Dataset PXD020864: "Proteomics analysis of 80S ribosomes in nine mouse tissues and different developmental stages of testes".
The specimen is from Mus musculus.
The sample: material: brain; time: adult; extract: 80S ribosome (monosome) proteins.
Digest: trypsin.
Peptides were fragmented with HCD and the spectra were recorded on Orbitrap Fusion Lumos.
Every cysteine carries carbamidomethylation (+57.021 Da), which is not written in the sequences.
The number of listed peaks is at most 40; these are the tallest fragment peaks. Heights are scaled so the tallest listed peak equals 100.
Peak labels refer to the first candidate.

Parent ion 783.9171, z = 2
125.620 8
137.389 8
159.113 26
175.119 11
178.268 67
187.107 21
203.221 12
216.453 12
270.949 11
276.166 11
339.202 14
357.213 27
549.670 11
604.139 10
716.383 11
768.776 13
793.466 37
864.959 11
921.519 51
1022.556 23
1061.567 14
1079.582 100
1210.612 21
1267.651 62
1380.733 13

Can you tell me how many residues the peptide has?
16 residues in total.

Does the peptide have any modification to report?
No, none to report.

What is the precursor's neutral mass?
1565.820 Da, where the mass equals 2 times (m/z − 1.00728).

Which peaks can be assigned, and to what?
{"159.113": "a2", "175.119": "y1", "187.107": "b2", "276.166": "y2", "339.202": "b4-H2O", "357.213": "b4", "793.466": "y7", "921.519": "y9", "1022.556": "y10", "1061.567": "y11-H2O", "1079.582": "y11", "1210.612": "y12", "1267.651": "y13", "1380.733": "y14"}

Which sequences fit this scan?
SVIGMGTGAGAYILTR
Chance of being right: 99%

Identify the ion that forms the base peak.
The m/z 1079.582 peak is y11, meaning the last 11 residues (GTGAGAYILTR), charge 1+.